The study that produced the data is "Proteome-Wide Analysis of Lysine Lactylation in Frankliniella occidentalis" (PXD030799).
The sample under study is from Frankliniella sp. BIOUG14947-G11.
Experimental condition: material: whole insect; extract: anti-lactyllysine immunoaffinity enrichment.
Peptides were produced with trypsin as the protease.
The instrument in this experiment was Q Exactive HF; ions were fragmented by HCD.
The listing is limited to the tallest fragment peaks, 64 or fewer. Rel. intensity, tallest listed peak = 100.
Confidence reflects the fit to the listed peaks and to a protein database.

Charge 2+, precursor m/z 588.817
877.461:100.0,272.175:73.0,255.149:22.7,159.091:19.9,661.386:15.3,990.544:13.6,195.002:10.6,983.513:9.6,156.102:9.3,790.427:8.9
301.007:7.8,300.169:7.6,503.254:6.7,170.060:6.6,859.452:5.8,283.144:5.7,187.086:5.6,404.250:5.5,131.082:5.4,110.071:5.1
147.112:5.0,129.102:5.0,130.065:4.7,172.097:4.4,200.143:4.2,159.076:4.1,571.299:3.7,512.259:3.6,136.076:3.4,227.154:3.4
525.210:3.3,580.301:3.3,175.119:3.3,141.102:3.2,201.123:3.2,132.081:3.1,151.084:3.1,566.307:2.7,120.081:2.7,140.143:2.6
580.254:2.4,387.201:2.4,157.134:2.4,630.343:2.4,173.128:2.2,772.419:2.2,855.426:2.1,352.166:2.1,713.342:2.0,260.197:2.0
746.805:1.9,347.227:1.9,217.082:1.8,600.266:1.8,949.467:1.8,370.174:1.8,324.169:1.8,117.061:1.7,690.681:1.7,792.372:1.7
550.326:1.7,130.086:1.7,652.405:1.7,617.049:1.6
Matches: {"WISEGK(lac)GSIK": 0.90}
Mods: lactylation on K6
Elemental formula: C53H85N13O17
Matched intensity: 60%
Residues the ladder does not order: G5-K6
Peak assignments:
877.461:100.0 "y8",272.175:73.0 "a2",255.149:22.7 "?",159.091:19.9 "imm W",661.386:15.3 "y6",990.544:13.6 "y9",195.002:10.6 "?",983.513:9.6 "?",156.102:9.3 "?",790.427:8.9 "y7"
301.007:7.8 "?",300.169:7.6 "b2",503.254:6.7 "?",170.060:6.6 "?",859.452:5.8 "y8-H2O",283.144:5.7 "?",187.086:5.6 "?",404.250:5.5 "y4",131.082:5.4 "?",110.071:5.1 "?"
147.112:5.0 "y1",129.102:5.0 "y1-H2O",130.065:4.7 "?",172.097:4.4 "?",200.143:4.2 "?",159.076:4.1 "?",571.299:3.7 "?",512.259:3.6 "?",136.076:3.4 "?",227.154:3.4 "?"
525.210:3.3 "?",580.301:3.3 "precursor-NH3 2+",175.119:3.3 "?",141.102:3.2 "?",201.123:3.2 "IS internal",132.081:3.1 "?",151.084:3.1 "?",566.307:2.7 "?",120.081:2.7 "?",140.143:2.6 "?"
580.254:2.4 "?",387.201:2.4 "b3",157.134:2.4 "?",630.343:2.4 "?",173.128:2.2 "IS-CO internal",772.419:2.2 "y7-H2O",855.426:2.1 "?",352.166:2.1 "?",713.342:2.0 "?",260.197:2.0 "y2"
746.805:1.9 "?",347.227:1.9 "y3",217.082:1.8 "SE internal",600.266:1.8 "?",949.467:1.8 "?",370.174:1.8 "?",324.169:1.8 "?",117.061:1.7 "?",690.681:1.7 "?",792.372:1.7 "?"
550.326:1.7 "?",130.086:1.7 "y1-NH3",652.405:1.7 "?",617.049:1.6 "?"